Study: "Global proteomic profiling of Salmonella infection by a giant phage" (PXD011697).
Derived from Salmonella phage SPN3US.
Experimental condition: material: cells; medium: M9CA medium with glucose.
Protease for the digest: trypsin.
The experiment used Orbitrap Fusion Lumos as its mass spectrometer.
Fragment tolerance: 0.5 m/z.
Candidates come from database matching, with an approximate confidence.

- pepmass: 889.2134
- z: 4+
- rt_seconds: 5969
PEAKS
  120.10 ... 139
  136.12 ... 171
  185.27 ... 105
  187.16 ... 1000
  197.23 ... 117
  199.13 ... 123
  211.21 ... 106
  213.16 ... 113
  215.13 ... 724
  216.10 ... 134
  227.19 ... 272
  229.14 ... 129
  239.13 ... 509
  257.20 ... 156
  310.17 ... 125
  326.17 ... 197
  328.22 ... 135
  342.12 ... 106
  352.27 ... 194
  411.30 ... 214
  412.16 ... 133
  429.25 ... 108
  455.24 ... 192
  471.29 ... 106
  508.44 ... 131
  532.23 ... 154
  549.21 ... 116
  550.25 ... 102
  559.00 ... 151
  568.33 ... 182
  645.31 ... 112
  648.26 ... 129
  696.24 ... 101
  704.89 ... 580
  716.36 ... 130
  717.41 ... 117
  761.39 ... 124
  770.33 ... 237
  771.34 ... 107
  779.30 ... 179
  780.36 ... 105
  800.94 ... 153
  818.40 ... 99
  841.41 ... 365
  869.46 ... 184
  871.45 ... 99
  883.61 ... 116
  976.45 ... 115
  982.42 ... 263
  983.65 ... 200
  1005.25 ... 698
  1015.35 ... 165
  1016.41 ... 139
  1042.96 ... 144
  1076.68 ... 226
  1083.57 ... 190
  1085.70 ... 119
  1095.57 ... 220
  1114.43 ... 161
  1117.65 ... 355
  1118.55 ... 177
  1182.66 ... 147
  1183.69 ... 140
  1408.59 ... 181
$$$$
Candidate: TLITLPENAHVMPPLVIEDEHDM(+15.99)LLAITQAGR
Confidence: high
Other candidates: TLITLPENAHVM(+15.99)PPLVIEDEHDMLLAITQAGR (very low)
The fragments leave the site open.
Mass error: -2.1 ppm | Intensity explained: 32% | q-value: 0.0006
Explained peaks for the first candidate: 187.16 a2, 197.23 b2-H2O, 215.13 b2, 310.17 b3-H2O, 328.22 b3, 411.30 b4-H2O, 429.25 b4, 532.23 y5, 645.31 y6, 716.36 y7, 1005.25 y27³⁺, 1042.96 b19²⁺ or y28³⁺, 1117.65 y20²⁺